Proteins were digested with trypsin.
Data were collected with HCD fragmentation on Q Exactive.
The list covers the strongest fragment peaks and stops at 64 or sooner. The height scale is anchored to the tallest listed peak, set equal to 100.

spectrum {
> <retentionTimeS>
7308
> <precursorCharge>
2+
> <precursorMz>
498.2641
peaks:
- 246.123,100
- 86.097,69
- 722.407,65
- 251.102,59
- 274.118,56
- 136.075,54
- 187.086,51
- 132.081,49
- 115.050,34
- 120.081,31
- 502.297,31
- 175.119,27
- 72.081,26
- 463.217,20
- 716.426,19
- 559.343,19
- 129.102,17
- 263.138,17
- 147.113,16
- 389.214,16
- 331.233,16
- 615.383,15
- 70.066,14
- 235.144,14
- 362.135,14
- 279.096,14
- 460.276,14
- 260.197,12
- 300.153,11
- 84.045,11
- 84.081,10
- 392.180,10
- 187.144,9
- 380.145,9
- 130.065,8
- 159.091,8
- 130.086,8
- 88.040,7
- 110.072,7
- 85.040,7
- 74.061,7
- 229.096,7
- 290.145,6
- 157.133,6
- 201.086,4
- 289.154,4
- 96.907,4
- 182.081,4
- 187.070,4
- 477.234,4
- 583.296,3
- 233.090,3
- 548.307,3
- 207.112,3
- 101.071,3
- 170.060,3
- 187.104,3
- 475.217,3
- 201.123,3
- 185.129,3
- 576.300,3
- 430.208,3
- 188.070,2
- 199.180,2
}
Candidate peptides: {"SWYVEALK": 0.99}
Modifications: none
Mass error: +1.3 ppm
Precursor neutral mass: 994.514 Da
Peptide ends: one end was not made by the enzyme
Peak identities:
y(1)+: 147.113
y(2)+: 260.197
y(3)+: 331.233
y(4)+: 460.276
y(5)+: 559.343
y(6)+: 722.407
b(2)+: 274.118
y(1)-H2O+: 129.102
y(1)-NH3+: 130.086
a(2)+: 246.123
internal AL-CO: 157.133
internal AL: 185.129
internal EA: 201.086
internal YV-CO: 235.144
internal YV: 263.138
internal VEA: 300.153
internal YVE: 392.180
internal YVEA: 463.217
Imm-V: 72.081
Imm-E-H2O: 84.045
Imm-K-NH3: 84.081
Imm-L/I: 86.097
Imm-Y: 136.075
Imm-W: 159.091